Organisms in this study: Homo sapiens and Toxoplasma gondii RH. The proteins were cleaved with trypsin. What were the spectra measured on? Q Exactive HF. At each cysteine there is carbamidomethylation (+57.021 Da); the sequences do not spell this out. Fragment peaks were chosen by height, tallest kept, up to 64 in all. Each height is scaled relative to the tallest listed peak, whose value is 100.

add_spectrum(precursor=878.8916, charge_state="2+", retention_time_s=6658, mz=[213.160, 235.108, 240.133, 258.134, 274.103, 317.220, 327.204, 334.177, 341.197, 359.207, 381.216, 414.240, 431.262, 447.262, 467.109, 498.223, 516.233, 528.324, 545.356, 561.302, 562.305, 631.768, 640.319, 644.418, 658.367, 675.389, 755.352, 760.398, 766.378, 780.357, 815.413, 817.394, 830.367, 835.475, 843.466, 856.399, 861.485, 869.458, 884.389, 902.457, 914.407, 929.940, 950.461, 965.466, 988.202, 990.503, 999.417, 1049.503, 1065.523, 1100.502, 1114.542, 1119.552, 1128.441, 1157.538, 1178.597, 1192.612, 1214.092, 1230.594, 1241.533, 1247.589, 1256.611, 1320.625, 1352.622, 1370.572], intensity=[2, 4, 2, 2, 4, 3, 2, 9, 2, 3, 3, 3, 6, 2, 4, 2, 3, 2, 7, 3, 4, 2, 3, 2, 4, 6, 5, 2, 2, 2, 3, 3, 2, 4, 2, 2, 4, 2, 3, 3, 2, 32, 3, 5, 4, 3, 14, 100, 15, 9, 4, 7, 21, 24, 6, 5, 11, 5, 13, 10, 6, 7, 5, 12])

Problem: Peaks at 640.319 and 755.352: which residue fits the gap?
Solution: A gap of 115.033 fits aspartate (D), residue mass 115.027.

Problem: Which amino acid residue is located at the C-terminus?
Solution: K (lysine).

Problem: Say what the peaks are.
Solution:
- 274.103: b3+
- 381.216: y3+
- 498.223: b5-H2O+
- 516.233: b5+
- 640.319: y5+
- 755.352: y6+
- 884.389: y7+
- 999.417: y8+
- 1128.441: y9+
- 1241.533: y10+
- 1370.572: y11+

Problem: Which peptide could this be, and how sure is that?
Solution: SEGLEIEDEDCVFSK
Conf.: probable, 90%

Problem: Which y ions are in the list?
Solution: y3, y5, y6, y7, y8, y9, y10 and y11.

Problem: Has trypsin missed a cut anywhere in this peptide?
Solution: There are none.

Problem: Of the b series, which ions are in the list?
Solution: b3 and b5.